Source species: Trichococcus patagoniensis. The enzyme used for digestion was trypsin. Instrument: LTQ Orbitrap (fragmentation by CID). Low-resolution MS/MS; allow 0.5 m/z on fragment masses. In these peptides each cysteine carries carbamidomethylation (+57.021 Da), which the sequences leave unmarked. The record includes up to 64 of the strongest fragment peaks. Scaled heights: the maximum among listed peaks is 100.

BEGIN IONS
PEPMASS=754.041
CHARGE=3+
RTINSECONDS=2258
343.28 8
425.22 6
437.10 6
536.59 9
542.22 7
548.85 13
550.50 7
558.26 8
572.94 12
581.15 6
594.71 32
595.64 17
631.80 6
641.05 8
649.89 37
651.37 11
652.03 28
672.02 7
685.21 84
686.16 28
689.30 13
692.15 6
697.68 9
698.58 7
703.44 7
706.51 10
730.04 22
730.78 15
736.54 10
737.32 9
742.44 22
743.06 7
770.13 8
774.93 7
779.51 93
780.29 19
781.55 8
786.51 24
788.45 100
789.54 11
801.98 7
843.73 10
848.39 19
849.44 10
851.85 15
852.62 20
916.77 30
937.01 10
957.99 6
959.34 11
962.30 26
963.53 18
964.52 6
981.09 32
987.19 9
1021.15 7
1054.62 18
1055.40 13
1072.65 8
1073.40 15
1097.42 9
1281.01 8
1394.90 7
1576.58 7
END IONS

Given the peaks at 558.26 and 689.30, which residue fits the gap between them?
Spacing 131.04 -> methionine (M), residue mass 131.04.

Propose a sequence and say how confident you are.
{"EGLEEMLRNPENYPQATIR": "very strong, 99%"}

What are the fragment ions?
y6++ 343.28, b9++ 536.59, b5 558.26, y10++ 594.71, b11++ 649.89, y11++ 652.03, y6 685.21, y6 13C 686.16, b6 689.30, y17+++ 692.15, b12-H2O++ 697.68, y12++ 730.04, b13-H2O++ 779.51, y13++ 786.51, b13++ 788.45, y7 848.39, y7 13C 849.44, y14++ 851.85, y15++ 916.77, y8 962.30, y16++ 981.09, b17++ 987.19, b9 1072.65, y9-H2O 1073.40

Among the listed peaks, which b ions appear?
b5, b6, b9, b11, b13 and b17.

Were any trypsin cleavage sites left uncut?
No cut occurred after R8, so the count is 1.

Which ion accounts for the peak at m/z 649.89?
m/z 649.89 represents b11++, namely the first 11 residues (EGLEEMLRNPE), charge 2+.

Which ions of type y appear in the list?
y6, y7, y8, y10, y11, y12, y13, y14, y15, y16 and y17.